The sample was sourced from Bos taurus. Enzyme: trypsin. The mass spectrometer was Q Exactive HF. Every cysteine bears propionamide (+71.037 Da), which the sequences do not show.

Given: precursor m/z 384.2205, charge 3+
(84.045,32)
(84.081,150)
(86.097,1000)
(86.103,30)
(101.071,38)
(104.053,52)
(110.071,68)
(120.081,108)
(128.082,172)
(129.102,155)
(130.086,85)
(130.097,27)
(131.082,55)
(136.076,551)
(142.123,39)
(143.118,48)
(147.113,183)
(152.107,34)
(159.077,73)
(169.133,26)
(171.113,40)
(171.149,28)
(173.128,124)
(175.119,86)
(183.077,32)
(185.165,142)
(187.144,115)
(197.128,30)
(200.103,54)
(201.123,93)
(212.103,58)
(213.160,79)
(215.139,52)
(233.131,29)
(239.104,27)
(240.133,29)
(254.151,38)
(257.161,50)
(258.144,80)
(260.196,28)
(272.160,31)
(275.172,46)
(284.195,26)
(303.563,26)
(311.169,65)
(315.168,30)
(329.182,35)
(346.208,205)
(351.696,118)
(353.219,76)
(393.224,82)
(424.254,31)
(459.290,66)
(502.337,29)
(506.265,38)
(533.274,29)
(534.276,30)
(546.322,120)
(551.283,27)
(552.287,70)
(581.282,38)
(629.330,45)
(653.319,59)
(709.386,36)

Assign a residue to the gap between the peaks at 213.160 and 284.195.
Observed difference: 71.035. Matching residue: alanine (A). Residue mass: 71.037.

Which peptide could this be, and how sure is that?
LVASAYSIAQK (confidence 99%)

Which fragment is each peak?
84.045: Imm-Q-NH3; 84.081: Imm-K-NH3; 86.097: Imm-L/I; 101.071: Imm-Q; 129.102: y1-H2O; 130.086: y1-NH3; 131.082: int(AS-CO); 136.076: Imm-Y; 143.118: int(VA-CO); 147.113: y1; 159.077: int(AS); 171.113: int(VA); 173.128: int(SI-CO); 185.165: a2; 200.103: int(AQ); 201.123: int(SI); 213.160: b2; 254.151: int(SIA-H2O); 257.161: y2-H2O; 258.144: y2-NH3; 272.160: int(SIA); 275.172: y2; 284.195: b3; 329.182: y3-NH3; 346.208: y3; 353.219: b4-H2O; 424.254: b5-H2O; 459.290: y4; 546.322: y5; 709.386: y6